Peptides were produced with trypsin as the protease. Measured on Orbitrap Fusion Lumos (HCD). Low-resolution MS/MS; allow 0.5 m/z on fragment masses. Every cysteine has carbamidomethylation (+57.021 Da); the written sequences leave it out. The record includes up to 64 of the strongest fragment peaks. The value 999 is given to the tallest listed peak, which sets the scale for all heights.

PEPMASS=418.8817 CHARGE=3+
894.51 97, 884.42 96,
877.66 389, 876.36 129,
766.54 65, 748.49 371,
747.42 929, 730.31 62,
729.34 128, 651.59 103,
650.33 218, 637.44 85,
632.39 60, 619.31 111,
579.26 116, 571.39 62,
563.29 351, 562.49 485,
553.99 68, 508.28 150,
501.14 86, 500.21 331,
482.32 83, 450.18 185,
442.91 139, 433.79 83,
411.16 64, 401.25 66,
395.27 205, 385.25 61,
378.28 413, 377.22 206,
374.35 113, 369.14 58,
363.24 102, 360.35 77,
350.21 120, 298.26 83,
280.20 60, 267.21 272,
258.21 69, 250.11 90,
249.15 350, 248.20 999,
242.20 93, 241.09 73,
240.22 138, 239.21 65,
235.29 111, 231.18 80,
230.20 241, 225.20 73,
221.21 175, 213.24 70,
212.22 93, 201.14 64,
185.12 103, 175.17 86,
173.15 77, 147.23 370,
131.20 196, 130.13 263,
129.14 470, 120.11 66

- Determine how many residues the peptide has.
  Residues: 11.

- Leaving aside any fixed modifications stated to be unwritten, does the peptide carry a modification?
  Negative.

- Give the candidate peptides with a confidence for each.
  IQEHPSLSDTK (confidence 99%)

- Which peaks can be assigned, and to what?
  129.14 [y1-H2O], 147.23 [y1], 225.20 [b2-NH3], 230.20 [y2-H2O], 242.20 [b2], 248.20 [y2], 363.24 [y3], 374.35 [y7^2], 433.79 [y8-H2O^2], 442.91 [y8^2], 450.18 [y4], 508.28 [b4], 562.49 [y10-H2O^2], 571.39 [y10^2], 632.39 [y6-H2O], 650.33 [y6], 747.42 [y7], 748.49 [y7 iso1], 884.42 [y8]

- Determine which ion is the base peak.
  At m/z 248.20: y2, corresponding to the last 2 residues (TK), charge 1+.

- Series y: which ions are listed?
  y1, y2, y3, y4, y6, y7, y8 and y10.